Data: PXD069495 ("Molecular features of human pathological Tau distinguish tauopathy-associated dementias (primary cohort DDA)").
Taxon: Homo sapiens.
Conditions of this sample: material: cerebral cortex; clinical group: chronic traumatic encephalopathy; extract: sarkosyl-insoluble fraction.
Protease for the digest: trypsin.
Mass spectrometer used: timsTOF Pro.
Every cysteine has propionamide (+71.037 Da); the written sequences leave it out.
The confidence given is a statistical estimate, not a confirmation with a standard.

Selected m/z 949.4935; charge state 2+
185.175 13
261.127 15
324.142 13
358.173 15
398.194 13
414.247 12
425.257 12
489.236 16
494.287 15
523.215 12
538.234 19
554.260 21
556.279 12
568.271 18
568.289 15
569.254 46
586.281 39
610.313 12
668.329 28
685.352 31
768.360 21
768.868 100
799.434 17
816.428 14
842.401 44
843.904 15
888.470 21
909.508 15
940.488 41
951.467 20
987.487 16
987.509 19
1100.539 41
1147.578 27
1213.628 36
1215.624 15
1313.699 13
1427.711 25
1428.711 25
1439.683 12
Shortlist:
1) QTQIDVINTFQTGASFK (confidence 0.90)
Share of listed intensity explained: 39%
Bond coverage: 6 of 16
Organism: Homo sapiens
Observed mass: 1896.972 Da
Specificity: one end was not made by the enzyme
Residues whose order the peaks leave open: Q1-Q3, N8-Q11, T12-K17
Peak identities:
ion	m/z
y6	610.313
y10	1100.539
y11	1213.628
y13	1427.711
b3	358.173
b5	586.281
b6	685.352
b5-H2O	568.271
b5-NH3	569.254
b6-NH3	668.329
b13-H2O	1428.711
p-H2O^2	940.488